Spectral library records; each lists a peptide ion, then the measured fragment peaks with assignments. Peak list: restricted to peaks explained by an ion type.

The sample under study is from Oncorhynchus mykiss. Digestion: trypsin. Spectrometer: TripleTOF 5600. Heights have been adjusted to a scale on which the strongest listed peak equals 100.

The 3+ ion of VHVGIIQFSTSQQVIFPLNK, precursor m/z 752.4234
- peak 209.141 / 5 (a2)
- peak 237.135 / 19 (b2)
- peak 245.130 / 7 (int. FP)
- peak 257.123 / 4 (int. QQ)
- peak 261.159 / 21 (y2)
- peak 336.205 / 15 (b3)
- peak 374.240 / 7 (y3)
- peak 393.224 / 12 (b4)
- peak 407.240 / 6 (y7-NH3(2+))
- peak 454.258 / 6 (y4-NH3)
- peak 471.290 / 100 (y4)
- peak 506.306 / 29 (b5)
- peak 601.343 / 4 (y5-NH3)
- peak 618.361 / 43 (y5)
- peak 619.390 / 33 (b6)
- peak 713.390 / 5 (b13(2+))
- peak 719.461 / 6 (a7)
- peak 731.444 / 29 (y6)
- peak 747.454 / 25 (b7)
- peak 762.899 / 5 (b14(2+))
- peak 830.508 / 22 (y7)
- peak 894.526 / 20 (b8)
- peak 941.552 / 4 (y8-NH3)
- peak 958.574 / 19 (y8)
- peak 963.533 / 6 (b9-H2O)
- peak 1086.610 / 4 (y9)
- peak 1173.661 / 8 (y10)
- peak 1274.702 / 5 (y11)
- peak 1297.668 / 4 (b12)
- peak 1425.751 / 6 (b13)
Est. probability: 0.99